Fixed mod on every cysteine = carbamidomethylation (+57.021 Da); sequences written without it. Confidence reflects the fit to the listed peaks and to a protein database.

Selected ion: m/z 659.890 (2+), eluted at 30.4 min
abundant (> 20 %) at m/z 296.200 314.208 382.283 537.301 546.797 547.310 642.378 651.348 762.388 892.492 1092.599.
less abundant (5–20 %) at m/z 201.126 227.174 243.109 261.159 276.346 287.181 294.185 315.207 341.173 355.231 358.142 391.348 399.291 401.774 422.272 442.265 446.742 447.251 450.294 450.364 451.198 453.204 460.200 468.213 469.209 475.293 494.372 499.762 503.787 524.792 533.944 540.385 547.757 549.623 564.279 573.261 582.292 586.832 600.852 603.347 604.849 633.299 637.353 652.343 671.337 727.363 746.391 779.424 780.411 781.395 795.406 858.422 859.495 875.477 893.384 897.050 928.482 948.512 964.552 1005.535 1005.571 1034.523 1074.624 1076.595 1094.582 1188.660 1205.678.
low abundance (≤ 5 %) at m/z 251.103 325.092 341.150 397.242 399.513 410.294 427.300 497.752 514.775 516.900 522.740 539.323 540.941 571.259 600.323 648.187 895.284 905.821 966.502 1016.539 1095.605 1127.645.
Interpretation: LLSLLQNDKFK - almost certain
Modifications: none | Formula: C61H103N15O17 | Intensity explained: 39% | Cleavages seen: 10 of 10 | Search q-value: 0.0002 | Neutral mass: 1317.765 Da
Ions assigned:
* 227.174 = b2
* 294.185 = y2
* 296.200 = b3-H2O
* 314.208 = b3
* 355.231 = internal LLQ
* 422.272 = y3
* 427.300 = b4
* 442.265 = internal SLLQ
* 446.742 = y7(2+)
* 537.301 = y4
* 540.385 = b5
* 546.797 = y9(2+)
* 586.832 = b10(2+)
* 603.347 = y10(2+)
* 651.348 = y5
* 762.388 = y6-NH3
* 875.477 = y7-NH3
* 892.492 = y7
* 1005.571 = y8
* 1092.599 = y9
* 1188.660 = y10-NH3
* 1205.678 = y10

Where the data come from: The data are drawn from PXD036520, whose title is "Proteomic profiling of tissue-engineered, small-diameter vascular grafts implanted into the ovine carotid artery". Organism(s): Ovis aries. For digestion, trypsin was used. Instrument used: timsTOF Pro.